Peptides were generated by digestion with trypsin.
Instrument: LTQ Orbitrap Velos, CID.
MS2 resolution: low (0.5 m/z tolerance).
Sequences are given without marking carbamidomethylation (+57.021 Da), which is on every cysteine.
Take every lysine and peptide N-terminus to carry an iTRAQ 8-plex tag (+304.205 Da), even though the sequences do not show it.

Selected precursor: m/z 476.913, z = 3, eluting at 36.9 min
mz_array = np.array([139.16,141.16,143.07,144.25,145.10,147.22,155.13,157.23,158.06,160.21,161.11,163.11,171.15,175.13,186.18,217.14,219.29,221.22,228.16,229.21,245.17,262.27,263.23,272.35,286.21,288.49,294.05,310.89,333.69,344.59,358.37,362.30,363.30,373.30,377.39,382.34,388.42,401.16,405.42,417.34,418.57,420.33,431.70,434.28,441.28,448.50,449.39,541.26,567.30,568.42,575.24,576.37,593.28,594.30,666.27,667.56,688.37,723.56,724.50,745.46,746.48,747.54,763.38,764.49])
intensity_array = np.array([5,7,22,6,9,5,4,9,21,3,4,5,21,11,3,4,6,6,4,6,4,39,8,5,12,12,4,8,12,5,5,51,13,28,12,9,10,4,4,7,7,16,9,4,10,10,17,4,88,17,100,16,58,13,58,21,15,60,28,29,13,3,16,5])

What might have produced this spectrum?
DFVGLDTDSR - high

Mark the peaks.
175.13 y1 +R; 262.27 y2 +S; 377.39 y3 +D; 593.28 y5 +DT; 763.38 y7 +GL; 382.34 y7++; 431.70 y8++ +V; 420.33 b1 +D; 567.30 b2 +F; 666.27 b3 +V; 723.56 b4 +G; 362.30 b4++; 158.06 y1-NH3; 245.17 y2-NH3; 568.42 b2 M+1; 594.30 y5 M+1; 724.50 b4 M+1; 764.49 y7 M+1

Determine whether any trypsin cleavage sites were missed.
No missed cleavages.